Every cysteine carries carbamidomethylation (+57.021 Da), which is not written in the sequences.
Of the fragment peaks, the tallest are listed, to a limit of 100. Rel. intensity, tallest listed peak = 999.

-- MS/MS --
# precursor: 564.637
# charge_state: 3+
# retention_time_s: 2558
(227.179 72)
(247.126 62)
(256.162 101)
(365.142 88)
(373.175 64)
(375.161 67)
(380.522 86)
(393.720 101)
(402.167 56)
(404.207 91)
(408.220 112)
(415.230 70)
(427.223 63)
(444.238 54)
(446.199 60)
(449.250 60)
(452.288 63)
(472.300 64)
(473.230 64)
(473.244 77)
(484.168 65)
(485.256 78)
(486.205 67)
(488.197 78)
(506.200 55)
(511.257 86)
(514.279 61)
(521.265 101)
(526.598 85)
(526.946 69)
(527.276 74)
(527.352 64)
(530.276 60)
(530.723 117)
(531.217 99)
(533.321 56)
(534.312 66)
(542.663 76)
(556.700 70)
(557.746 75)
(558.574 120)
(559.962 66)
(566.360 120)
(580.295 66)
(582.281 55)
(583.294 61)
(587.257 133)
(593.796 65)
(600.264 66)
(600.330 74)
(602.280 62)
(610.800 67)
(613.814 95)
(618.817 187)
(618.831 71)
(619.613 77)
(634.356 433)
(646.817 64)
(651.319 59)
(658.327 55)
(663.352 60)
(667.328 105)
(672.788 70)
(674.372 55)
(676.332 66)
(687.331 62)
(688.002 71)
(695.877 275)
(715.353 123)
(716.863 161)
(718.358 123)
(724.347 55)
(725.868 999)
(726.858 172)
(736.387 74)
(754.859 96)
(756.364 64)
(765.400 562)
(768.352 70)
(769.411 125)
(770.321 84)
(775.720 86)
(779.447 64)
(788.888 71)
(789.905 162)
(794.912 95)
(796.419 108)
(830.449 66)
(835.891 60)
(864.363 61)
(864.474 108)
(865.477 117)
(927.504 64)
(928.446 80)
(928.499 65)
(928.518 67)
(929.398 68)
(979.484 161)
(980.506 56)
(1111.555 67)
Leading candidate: LKVDKEDVMTCLIK, 0.99
Elemental formula: C73H130N18O23S2 | Explained intensity: 37% | Cleavages seen: 10 of 13 | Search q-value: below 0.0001 | Protein match: 4'-phosphopantetheine phosphatase (PANK4, Q9NVE7) | Protein positions: 140-153 | Species: Homo sapiens | Residues the ladder does not order: K5-E6, C11-L12, I13-K14
Interpreted peaks:
m/z 533.321: y4
m/z 634.356: y5
m/z 765.400: y6
m/z 864.474: y7
m/z 979.484: y8
m/z 618.817: y10++
m/z 676.332: y11++
m/z 725.868: y12++
m/z 789.905: y13++
m/z 526.946: y13+++
m/z 927.504: b8
m/z 580.295: b10++
m/z 716.863: b12++
m/z 667.328: y11-H2O++
m/z 566.360: b5-H2O
m/z 521.265: b9-NH3++
m/z 651.319: b11-H2O++
m/z 488.197: internal-DKED
m/z 527.276: y13+++ isotope
m/z 865.477: y7 isotope

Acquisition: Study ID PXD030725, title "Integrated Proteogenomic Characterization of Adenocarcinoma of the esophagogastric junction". Taxonomy: Homo sapiens. Sample conditions: material: esophagogastric junction tissue. The digestion used trypsin. Measured on autoflex.